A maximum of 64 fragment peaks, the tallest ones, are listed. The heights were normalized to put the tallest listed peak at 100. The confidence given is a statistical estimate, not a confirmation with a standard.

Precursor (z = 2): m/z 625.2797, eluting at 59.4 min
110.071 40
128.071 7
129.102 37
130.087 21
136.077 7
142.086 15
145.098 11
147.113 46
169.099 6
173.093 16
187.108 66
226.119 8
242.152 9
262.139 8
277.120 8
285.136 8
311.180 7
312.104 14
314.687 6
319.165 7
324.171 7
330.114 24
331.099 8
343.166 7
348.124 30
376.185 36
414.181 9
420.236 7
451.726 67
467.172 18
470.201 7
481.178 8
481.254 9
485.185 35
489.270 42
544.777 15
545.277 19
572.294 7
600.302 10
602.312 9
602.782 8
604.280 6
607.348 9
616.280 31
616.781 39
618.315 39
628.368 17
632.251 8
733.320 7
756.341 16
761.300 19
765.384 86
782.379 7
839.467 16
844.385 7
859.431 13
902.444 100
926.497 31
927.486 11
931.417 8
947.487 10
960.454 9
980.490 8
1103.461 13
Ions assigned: y1 147.113, y2 262.139, y3 319.165, y4 376.185, y5 489.270, y6 618.315, y7 765.384, y8 902.444, y8²⁺ 451.726, y9²⁺ 544.777, b2 348.124, b3 485.185, b4 632.251, b5 761.300, b9 1103.461, y1-H2O 129.102, y1-NH3 130.087, y6-H2O 600.302, b2-H2O 330.114, b2-NH3 331.099, b3-H2O 467.172, prec-H2O²⁺ 616.280, int. FE 277.120, int. HF 285.136, int. K(cm)H 324.171, int. LGGD 343.166, int. HFE 414.181, immonium H 110.071, y9²⁺ isotope 545.277, prec-H2O²⁺ isotope 616.781
Possible peptides:
1) C(cm)K(cm)HFELGGDK - moderate
Observed mass: 1248.545 Da

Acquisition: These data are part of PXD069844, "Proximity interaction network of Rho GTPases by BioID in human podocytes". Sampled organism(s): Homo sapiens. Recorded for this sample: material: immortalized podocytes, streptavidin pulldown; treatment: BioID bait Rac1; genotype: wild type. The digesting enzyme was trypsin. These spectra were measured on Orbitrap Fusion.